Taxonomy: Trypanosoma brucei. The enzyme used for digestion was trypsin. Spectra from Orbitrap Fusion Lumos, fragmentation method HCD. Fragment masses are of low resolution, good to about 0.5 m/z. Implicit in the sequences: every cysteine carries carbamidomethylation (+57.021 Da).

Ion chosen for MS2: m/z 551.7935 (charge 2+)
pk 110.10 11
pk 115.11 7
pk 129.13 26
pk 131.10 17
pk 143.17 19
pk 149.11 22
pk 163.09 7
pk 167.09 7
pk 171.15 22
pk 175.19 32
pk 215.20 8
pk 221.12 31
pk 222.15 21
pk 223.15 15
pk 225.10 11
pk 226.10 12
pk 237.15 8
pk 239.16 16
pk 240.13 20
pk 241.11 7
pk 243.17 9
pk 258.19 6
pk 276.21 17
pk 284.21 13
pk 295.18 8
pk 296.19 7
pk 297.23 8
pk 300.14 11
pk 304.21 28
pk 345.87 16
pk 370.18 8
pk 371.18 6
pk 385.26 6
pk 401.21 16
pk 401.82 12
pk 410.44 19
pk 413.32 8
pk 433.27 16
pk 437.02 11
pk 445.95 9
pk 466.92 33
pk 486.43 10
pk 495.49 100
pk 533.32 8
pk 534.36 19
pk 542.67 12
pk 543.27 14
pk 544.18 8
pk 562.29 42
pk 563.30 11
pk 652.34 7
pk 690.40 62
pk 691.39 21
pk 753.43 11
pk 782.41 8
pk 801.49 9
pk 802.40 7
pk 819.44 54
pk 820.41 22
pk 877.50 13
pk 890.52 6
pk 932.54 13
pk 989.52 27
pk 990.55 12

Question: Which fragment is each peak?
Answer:
* 143.17 = a2
* 171.15 = b2
* 175.19 = y1
* 284.21 = b3
* 304.21 = y2
* 345.87 = y5++
* 385.26 = a4
* 410.44 = y6++
* 413.32 = b4
* 433.27 = y3
* 466.92 = y7++
* 495.49 = y8++
* 562.29 = y4
* 563.30 = y4 iso1
* 652.34 = b6-H2O
* 690.40 = y5
* 691.39 = y5 iso1
* 782.41 = b7-NH3
* 819.44 = y6
* 820.41 = y6 iso1
* 932.54 = y7
* 989.52 = y8
* 990.55 = y8 iso1

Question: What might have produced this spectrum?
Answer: LGLEKEEER [99%]

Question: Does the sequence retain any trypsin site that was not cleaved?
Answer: Cleavage did not occur after K5; the total is 1.

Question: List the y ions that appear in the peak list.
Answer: y1, y2, y3, y4, y5, y6, y7 and y8.

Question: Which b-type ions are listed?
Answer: b2, b3 and b4.

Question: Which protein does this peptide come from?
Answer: EngB-type G domain-containing protein (Tb07.22O10.800, Q57XL1), residues 440 to 448.